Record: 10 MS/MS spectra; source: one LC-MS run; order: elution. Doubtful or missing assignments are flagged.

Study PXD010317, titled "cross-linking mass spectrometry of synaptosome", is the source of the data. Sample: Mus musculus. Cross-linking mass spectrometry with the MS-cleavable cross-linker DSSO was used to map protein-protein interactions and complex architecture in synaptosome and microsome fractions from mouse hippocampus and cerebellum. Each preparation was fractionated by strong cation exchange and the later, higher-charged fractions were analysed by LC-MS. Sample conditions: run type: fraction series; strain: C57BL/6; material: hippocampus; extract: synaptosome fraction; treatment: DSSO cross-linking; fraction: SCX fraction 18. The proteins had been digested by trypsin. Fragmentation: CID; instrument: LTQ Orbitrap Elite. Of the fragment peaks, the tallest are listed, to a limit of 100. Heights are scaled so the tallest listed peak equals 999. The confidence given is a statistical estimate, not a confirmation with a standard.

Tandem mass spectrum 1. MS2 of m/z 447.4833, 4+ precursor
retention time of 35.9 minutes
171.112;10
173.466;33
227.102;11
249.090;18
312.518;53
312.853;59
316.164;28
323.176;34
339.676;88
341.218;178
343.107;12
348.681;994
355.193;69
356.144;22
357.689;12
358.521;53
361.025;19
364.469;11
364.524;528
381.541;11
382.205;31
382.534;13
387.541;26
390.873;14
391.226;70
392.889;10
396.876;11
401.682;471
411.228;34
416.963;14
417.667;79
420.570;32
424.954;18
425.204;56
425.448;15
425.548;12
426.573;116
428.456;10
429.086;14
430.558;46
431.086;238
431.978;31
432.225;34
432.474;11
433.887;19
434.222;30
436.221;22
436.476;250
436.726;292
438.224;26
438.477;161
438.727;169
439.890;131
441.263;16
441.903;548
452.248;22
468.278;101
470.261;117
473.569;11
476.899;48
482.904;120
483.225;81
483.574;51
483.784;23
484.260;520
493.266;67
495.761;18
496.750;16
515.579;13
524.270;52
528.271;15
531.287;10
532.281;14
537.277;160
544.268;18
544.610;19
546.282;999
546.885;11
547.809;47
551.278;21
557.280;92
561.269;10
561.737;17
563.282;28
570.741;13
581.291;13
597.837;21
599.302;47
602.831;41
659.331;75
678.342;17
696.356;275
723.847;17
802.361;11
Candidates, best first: {"VGSVAHRGEPTPEEPPK": "fairly high"}
Modifications: none; Formula: C77H123N23O26; Calculated mass: 1785.9010 Da; Precursor mass error: +1.8 ppm; Share of listed intensity explained: 46%; Bonds covered: 6 of 16; Protein's organism: Mus musculus; Residues the ladder does not order: G2-P10, P15-K17
Peak annotations: y3^2 at 171.112, int(EP) at 227.102, y6-18^2 at 339.676, y3 at 341.218, y6^2 at 348.681, int(PEE) at 356.144, b11^3 at 364.524, b12^3 at 396.876, int(EPTP) at 425.204, b9-18^2 at 438.224, b13^3 at 439.890, y4-18 at 452.248, y4 at 470.261, b14^3 at 482.904, b10^2 at 495.761, b11-18^2 at 537.277, b11^2 at 546.282, y16^3 at 563.282, y5-18 at 581.291, y5 at 599.302, b13^2 at 659.331, y6-18 at 678.342, y6 at 696.356, b14^2 at 723.847

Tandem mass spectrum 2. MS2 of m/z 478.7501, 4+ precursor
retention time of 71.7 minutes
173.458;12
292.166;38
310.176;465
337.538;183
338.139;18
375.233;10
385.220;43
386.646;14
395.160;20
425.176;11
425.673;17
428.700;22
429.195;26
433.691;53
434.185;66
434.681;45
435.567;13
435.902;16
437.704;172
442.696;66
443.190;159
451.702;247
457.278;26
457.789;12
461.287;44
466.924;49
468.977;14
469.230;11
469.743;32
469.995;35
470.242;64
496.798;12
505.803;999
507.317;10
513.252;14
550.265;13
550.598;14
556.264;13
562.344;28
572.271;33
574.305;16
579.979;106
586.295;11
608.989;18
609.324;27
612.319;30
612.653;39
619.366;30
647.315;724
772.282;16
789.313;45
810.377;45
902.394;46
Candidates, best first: {"SSNRDDNLPLTEAVRPK": "fairly high"}
Modifications: none; Formula: C79H134N26O29; Calculated mass: 1910.9810 Da; Precursor mass error: -5.1 ppm; Share of listed intensity explained: 48%; Bonds covered: 6 of 16; Protein's organism: Mus musculus; Residues the ladder does not order: N3-D6, L10-K17
Peak annotations: y9^3 at 337.538, b6^2 at 338.139, y10^3 at 375.233, b7-17^2 at 386.646, b7^2 at 395.160, b8-18^2 at 442.696, b8-17^2 at 443.190, b8^2 at 451.702, y8^2 at 457.278, y9-18^2 at 496.798, y9^2 at 505.803, y10^2 at 562.344, y15^3 at 579.979, y16^3 at 608.989, y16^3 iso1 at 609.324, y11^2 at 619.366, b7-17 at 772.282, b7 at 789.313, b8 at 902.394

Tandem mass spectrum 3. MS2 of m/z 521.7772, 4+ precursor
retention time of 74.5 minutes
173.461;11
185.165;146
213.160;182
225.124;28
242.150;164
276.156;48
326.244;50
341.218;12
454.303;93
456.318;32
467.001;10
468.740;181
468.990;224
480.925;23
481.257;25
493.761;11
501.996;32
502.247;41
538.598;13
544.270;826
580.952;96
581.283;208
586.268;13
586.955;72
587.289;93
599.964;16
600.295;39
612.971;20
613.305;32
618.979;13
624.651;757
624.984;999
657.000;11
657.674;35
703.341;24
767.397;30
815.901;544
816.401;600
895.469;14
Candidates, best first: {"LVLQPQSSVHETVDGYRR": "fairly high"}
Modifications: none; Formula: C90H146N28O29; Calculated mass: 2083.0811 Da; Precursor mass error: -0.7 ppm; Share of listed intensity explained: 88%; Bonds covered: 6 of 17; Protein's organism: Mus musculus; Residues the ladder does not order: P5-Q6, S7-D14, G15-R18
Peak annotations: a2 at 185.165, b2 at 213.160, int(LQ) at 242.150, y4^2 at 276.156, b3 at 326.244, int(VLQ) at 341.218, b4 at 454.303, y16^4 at 468.740, y16^4 iso1 at 468.990, y14^3 at 544.270, y15^3 at 586.955, y15^3 iso1 at 587.289, y16^3 at 624.651, y16^3 iso1 at 624.984, y17^3 at 657.674, y12^2 at 703.341, b14^2 at 767.397, y14^2 at 815.901, y14^2 iso1 at 816.401

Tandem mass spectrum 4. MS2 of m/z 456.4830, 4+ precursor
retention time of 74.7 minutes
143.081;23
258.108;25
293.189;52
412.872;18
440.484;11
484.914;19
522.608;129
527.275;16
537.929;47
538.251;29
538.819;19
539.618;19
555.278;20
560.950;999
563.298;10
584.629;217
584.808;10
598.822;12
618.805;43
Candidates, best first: {"AADLRQDFNLM(+15.99)EQKK": "fairly high"}
Modifications: oxidation on M11; Formula: C77H127N23O26S; Calculated mass: 1821.9043 Da; Precursor mass error: -0.8 ppm; Share of listed intensity explained: 84%; Bonds covered: 5 of 14; Protein's organism: Mus musculus; Residues the ladder does not order: R5-D7, F8-K15
Peak annotations: b2 at 143.081, b3 at 258.108, precursor-64^4 at 440.484, y11^3 at 484.914, y12^3 at 522.608, y8^2 at 527.275, y13^3 at 560.950, y14^3 at 584.629

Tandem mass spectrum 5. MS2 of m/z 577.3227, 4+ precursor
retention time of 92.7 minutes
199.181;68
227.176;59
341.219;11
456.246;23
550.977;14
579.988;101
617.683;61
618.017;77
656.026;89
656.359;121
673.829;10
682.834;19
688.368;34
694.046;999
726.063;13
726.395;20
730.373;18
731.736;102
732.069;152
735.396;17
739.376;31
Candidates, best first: {"LLNDISTALRNPNIQRQPSR": "fairly high"}
Modifications: none; Formula: C97H168N34O31; Calculated mass: 2305.2615 Da; Precursor mass error: +0.1 ppm; Share of listed intensity explained: 92%; Bonds covered: 6 of 19; Protein's organism: Mus musculus; Residues the ladder does not order: T7-R20
Peak annotations: a2 at 199.181, b2 at 227.176, b3 at 341.219, b4 at 456.246, y14^3 at 550.977, y15^3 at 579.988, y16^3 at 617.683, y16^3 iso1 at 618.017, y17^3 at 656.026, b6 at 656.359, y18^3 at 694.046, y19^3 at 731.736, y19^3 iso1 at 732.069

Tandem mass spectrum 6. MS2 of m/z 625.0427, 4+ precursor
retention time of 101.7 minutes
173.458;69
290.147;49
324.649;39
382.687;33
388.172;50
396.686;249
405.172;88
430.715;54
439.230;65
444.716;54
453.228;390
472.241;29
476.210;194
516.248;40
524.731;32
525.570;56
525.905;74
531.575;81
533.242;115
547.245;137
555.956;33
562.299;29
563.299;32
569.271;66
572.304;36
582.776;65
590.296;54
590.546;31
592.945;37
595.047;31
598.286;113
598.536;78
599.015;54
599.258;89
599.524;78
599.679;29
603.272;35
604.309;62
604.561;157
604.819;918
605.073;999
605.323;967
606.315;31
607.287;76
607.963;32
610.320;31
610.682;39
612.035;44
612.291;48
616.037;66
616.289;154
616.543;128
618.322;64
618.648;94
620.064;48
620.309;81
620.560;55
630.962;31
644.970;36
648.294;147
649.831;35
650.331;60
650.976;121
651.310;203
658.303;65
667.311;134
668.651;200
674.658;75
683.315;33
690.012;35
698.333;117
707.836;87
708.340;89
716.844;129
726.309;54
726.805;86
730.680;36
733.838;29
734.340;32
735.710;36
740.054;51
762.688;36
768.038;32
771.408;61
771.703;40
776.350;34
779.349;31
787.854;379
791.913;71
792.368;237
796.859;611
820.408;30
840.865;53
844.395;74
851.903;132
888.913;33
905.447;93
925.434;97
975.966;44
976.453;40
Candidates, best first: {"GHDSPINAIC(+57.02)VNSTHVFTAADDR": "high"}
Modifications: carbamidomethylation on C10; Formula: C104H161N33O37S; Calculated mass: 2496.1452 Da; Precursor mass error: -1.4 ppm; Share of listed intensity explained: 45%; Bonds covered: 15 of 22; Protein's organism: Mus musculus; Residues the ladder does not order: G1-P5, N12-S13, H15-V16, D22-R23
Peak annotations: y2 at 290.147, y6^2 at 324.649, b8-17^2 at 388.172, b8^2 at 396.686, y3 at 405.172, b9-17^2 at 444.716, b9^2 at 453.228, y4 at 476.210, y9^2 at 516.248, b10-17^2 at 524.731, y14^3 at 531.575, b10^2 at 533.242, y5 at 547.245, y15^3 at 569.271, b11^2 at 582.776, y16^3 at 592.945, b6 at 607.287, y17^3 at 630.962, y6 at 648.294, b18^3 at 650.976, b18^3 iso1 at 651.310, y12-18^2 at 658.303, y12^2 at 667.311, y18^3 at 668.651, b19^3 at 674.658, b13^2 at 683.315, b20^3 at 698.333, y13-18^2 at 707.836, y13-18^2 iso1 at 708.340, y13^2 at 716.844, b14^2 at 733.838, b14^2 iso1 at 734.340, y14-18^2 at 787.854, b8 at 792.368, y14^2 at 796.859, y15-18^2 at 844.395, b16^2 at 851.903, y16^2 at 888.913, b9 at 905.447, b17^2 at 925.434, b18^2 at 975.966

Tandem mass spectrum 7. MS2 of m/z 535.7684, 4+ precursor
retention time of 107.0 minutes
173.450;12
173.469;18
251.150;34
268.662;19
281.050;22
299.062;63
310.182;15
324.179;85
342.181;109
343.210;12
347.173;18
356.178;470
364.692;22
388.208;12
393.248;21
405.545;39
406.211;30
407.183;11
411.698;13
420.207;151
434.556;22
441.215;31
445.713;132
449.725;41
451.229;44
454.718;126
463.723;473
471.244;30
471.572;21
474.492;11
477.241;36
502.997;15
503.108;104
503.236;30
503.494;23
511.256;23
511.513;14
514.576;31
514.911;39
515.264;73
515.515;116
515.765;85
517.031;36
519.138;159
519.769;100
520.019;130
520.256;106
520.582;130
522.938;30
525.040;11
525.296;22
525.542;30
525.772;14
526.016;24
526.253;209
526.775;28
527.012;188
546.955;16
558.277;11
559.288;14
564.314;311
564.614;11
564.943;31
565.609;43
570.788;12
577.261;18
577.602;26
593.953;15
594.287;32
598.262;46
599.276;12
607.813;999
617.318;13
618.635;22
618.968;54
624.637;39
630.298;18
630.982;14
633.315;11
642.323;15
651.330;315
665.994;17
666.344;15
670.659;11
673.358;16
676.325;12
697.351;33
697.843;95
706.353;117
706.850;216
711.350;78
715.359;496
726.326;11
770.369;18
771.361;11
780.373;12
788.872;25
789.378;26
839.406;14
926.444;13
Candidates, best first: {"IHEAIM(+15.99)QSPPIHDFDVFK": "high"}
Modifications: oxidation on M6; Formula: C98H146N24O28S; Calculated mass: 2139.0459 Da; Precursor mass error: -0.7 ppm; Share of listed intensity explained: 63%; Bonds covered: 11 of 17; Protein's organism: Mus musculus; Residues the ladder does not order: E3-A4, P10-I11, D13-D15, V16-K18
Peak annotations: b2 at 251.150, b6-18^2 at 347.173, b6^2 at 356.178, y3 at 393.248, y10^3 at 405.545, b7-17^2 at 411.698, b7^2 at 420.207, y11^3 at 434.556, b4 at 451.229, b8-18^2 at 454.718, b8^2 at 463.723, y12^3 at 477.241, precursor-64^4 at 519.769, precursor-64^4 iso1 at 520.019, y13^3 at 526.253, y9^2 at 559.288, b5 at 564.314, y10^2 at 607.813, b11^2 at 617.318, y11-18^2 at 642.323, y11^2 at 651.330, y17^3 at 676.325, y12-18^2 at 706.353, y12-17^2 at 706.850, b6 at 711.350, y12^2 at 715.359, y6 at 770.369, y13^2 at 788.872, y13^2 iso1 at 789.378, b7 at 839.406, b8 at 926.444

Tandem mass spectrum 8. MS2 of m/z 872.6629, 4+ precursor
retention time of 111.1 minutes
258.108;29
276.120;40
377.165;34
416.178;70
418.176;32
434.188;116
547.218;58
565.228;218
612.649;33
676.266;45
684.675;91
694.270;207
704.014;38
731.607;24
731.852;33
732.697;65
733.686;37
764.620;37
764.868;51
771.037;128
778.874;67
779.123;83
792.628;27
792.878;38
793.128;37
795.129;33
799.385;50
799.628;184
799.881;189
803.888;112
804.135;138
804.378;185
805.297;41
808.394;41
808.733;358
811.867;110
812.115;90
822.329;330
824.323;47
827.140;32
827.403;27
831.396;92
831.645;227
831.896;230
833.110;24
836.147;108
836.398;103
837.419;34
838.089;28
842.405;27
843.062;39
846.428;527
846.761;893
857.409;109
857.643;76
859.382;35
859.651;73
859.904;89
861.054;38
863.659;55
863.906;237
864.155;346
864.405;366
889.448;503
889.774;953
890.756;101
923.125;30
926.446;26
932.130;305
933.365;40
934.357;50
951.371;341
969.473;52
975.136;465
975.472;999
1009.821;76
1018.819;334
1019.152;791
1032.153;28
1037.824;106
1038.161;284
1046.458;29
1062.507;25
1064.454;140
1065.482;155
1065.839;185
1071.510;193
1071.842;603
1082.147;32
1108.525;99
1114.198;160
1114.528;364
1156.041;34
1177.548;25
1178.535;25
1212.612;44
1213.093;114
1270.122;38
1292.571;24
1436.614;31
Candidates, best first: {"LIHEDGIIRPYDRQESEGSDLLEQEMGTQE": "fairly high"}
Modifications: none; Formula: C146H231N41O56S; Calculated mass: 3486.6209 Da; Precursor mass error: +0.5 ppm; Share of listed intensity explained: 67%; Bonds covered: 13 of 29; Protein's organism: Mus musculus; Residues the ladder does not order: L1-E15, S16-E17, G18-S19
Peak annotations: y2-18 at 258.108, y2 at 276.120, y3 at 377.165, y4-18 at 416.178, int(MGTQ) at 418.176, y4 at 434.188, y5-18 at 547.218, y5 at 565.228, b15^3 at 612.649, y6-18 at 676.266, b17^3 at 684.675, y6 at 694.270, b19^3 at 732.697, b20^3 at 771.037, y7-17 at 805.297, b21^3 at 808.733, y7 at 822.329, b22^3 at 846.428, b22^3 iso1 at 846.761, b23^3 at 889.448, b23^3 iso1 at 889.774, b24^3 at 932.130, y8-18 at 933.365, y8-17 at 934.357, y8 at 951.371, b25^3 at 975.136, b25^3 iso1 at 975.472, b26^3 at 1018.819, b26^3 iso1 at 1019.152, b27^3 at 1037.824, b27^3 iso1 at 1038.161, y9-18 at 1046.458, y9 at 1064.454, b28^3 at 1071.510, b28^3 iso1 at 1071.842, b29^3 at 1114.198, b29^3 iso1 at 1114.528, b20^2 at 1156.041, y10 at 1177.548, b21^2 at 1212.612, y11 at 1292.571, y13 at 1436.614

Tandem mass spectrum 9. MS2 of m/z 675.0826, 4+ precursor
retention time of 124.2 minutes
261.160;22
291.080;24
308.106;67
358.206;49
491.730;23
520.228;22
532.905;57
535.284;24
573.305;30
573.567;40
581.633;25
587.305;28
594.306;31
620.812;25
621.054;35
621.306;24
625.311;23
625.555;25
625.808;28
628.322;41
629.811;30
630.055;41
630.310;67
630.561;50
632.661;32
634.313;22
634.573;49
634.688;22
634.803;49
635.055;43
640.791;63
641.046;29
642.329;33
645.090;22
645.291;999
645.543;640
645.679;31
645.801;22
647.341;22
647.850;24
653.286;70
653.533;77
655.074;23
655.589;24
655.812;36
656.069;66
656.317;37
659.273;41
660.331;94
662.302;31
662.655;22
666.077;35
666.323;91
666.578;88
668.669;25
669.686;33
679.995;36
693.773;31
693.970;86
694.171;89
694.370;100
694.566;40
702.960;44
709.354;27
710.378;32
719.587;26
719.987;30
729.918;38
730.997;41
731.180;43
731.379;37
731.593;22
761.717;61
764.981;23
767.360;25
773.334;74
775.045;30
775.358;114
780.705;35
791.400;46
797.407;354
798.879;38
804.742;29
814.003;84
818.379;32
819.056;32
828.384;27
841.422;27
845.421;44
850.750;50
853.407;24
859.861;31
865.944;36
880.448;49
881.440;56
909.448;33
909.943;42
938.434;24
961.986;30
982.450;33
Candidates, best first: {"FC(+57.02)GAFAILHVRDITTGYDSSQPNK": "fairly high"}
Modifications: carbamidomethylation on C2; Formula: C119H181N33O37S; Calculated mass: 2696.3017 Da; Precursor mass error: -0.1 ppm; Share of listed intensity explained: 21%; Bonds covered: 11 of 23; Protein's organism: Mus musculus; Residues the ladder does not order: G3-I7, H9-D12, I13-G16, S20-Q21, N23-K24
Peak annotations: y2 at 261.160, b2 at 308.106, y3 at 358.206, y5 at 573.305, b16^3 at 587.305, b11-17^2 at 628.322, y6-18 at 642.329, y12^2 at 655.812, y12^2 iso1 at 656.317, y6 at 660.331, b18^3 at 679.995, b7 at 767.360, y7 at 775.358, b21^3 at 780.705, y22^3 at 797.407, y23^3 at 850.750, b8 at 880.448, y16^2 at 909.448, y16^2 iso1 at 909.943, y8 at 938.434, b17^2 at 961.986

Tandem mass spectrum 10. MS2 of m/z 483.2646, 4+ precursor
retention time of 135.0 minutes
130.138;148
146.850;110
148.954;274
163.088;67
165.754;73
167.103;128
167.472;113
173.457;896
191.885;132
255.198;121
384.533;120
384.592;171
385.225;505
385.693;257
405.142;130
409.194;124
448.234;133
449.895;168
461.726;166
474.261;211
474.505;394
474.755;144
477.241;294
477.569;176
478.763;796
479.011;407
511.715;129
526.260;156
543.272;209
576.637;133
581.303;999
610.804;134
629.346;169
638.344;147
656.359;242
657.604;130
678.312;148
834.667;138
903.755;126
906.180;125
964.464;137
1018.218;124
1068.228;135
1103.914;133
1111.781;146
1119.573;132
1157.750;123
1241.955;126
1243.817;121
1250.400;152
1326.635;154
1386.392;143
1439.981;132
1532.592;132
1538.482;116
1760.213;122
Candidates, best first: {"KADIDLLTEEIGKLEDK": "low"}
Peak annotations: b7^2 at 385.225, precursor-18^4 at 478.763, precursor-17^4 at 479.011, b5-17 at 526.260, b5 at 543.272, y10^2 at 581.303, b6-18 at 638.344, b6 at 656.359